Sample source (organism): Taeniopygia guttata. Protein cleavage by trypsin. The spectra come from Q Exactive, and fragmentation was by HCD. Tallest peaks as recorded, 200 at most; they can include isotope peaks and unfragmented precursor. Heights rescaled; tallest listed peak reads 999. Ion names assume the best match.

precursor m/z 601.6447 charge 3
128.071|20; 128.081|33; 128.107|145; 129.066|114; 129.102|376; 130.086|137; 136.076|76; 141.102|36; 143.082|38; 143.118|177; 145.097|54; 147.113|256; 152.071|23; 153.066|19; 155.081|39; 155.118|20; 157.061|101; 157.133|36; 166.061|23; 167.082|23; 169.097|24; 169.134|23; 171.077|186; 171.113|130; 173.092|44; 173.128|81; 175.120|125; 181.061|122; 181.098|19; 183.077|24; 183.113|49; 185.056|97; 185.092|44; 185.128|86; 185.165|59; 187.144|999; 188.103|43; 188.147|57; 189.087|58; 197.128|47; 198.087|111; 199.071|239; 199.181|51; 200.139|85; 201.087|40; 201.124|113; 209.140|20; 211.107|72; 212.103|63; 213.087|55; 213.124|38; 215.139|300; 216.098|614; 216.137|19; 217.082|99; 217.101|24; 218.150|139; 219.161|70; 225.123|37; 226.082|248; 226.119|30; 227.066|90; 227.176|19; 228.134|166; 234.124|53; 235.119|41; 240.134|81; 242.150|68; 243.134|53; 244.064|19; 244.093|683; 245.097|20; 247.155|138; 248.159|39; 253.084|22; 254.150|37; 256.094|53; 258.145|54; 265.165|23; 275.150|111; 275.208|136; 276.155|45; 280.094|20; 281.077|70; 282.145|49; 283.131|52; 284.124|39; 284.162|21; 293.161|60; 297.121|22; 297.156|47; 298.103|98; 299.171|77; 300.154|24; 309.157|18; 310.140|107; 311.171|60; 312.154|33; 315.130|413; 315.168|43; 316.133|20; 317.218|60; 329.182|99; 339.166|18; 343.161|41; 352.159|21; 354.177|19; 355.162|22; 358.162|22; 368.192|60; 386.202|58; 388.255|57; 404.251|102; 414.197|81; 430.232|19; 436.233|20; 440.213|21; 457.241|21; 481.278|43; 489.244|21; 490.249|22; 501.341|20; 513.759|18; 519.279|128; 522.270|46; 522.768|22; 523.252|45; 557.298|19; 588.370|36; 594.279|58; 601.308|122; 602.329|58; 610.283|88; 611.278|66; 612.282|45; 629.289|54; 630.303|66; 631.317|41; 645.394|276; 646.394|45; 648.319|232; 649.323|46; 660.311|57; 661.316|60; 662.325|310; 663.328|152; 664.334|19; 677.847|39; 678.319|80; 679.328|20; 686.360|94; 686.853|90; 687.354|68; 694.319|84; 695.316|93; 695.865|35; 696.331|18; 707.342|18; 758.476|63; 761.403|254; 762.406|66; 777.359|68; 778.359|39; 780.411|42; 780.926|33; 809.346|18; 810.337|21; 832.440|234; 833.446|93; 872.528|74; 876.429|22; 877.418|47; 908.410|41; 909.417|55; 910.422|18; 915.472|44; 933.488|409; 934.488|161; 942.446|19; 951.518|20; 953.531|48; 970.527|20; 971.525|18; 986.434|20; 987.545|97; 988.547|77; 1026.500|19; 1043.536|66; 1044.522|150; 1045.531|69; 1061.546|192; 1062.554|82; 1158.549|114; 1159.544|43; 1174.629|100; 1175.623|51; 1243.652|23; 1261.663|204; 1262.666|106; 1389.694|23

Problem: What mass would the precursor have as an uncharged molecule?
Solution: 1801.912 Da, the result of (m/z minus 1.00728) times 3.

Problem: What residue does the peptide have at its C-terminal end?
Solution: K = lysine.

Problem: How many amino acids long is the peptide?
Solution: Residue count: 16.

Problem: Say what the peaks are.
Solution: 147.11: y1 +K | 275.21: y2 +K | 404.25: y3 +E | 519.28: y4 +D | 648.32: y5 +E | 761.40: y6 +I | 832.44: y7 +A | 933.49: y8 +T | 1061.55: y9 +Q | 1174.63: y10 +L | 1261.66: y11 +S | 780.41: y14++ +AVQ | 244.09: b2 +NE | 315.13: b3 +A | 414.20: b4 +V | 629.29: b6 +QS | 129.10: y1-H2O | 130.09: y1-NH3 | 630.30: y5-H2O | 915.47: y8-H2O | 1043.54: y9-H2O | 1044.52: y9-NH3 | 522.27: y9-H2O++ | 1243.65: y11-H2O | 686.36: y12-H2O++ | 686.85: y12-NH3++ | 226.08: b2-H2O | 227.07: b2-NH3 | 297.12: b3-H2O | 298.10: b3-NH3 | 611.28: b6-H2O | 216.10: a2 | 386.20: a4 | 143.12: int AV-CO | 145.10: int TA-CO | 155.08: int TA-H2O | 157.13: int AI-CO | 171.11: int AV | 173.09: int TA | 173.13: int SL-CO | 183.08: int EA-H2O | 183.11: int SL-H2O | 185.13: int AI | 200.14: int VQ-CO | 201.09: int EA | 201.12: int SL | 215.14: int IE-CO | 225.12: int IE-H2O | 228.13: int VQ | 240.13: int EK-H2O | 242.15: int LQ | 243.13: int IE | 258.15: int EK | 282.15: int EAV-H2O | 297.16: int VQS-H2O | 299.17: int AVQ | 300.15: int EAV | 311.17: int QSL-H2O | 315.17: int VQS | 329.18: int QSL | 358.16: int IED | 430.23: int SLQT | 457.24: int QSLQ | 217.10: a2 13C | 245.10: b2 13C | 316.13: b3 13C | 522.77: y9-H2O++ 13C | 612.28: b6-H2O 13C | 649.32: y5 13C | 687.35: y12-NH3++ 13C | 762.41: y6 13C | 833.45: y7 13C | 934.49: y8 13C | 1045.53: y9-NH3 13C | 1062.55: y9 13C | 1175.62: y10 13C | 1262.67: y11 13C

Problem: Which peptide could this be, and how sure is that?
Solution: NEAVQSLQTAIEDEKK
Posterior probability: 0.99

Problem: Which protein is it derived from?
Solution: ATP synthase subunit b (A0A674HUK9), residues 138 to 153; number of other genes with the same peptide: 4.

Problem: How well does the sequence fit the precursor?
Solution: Against the calculated m/z of 601.6425, the error is +3.6 ppm.

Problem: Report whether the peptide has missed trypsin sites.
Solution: 1 found, after K15.

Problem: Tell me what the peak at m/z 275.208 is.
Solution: m/z 275.208 is assigned as y2, that is, the last 2 residues (KK), charge 1+.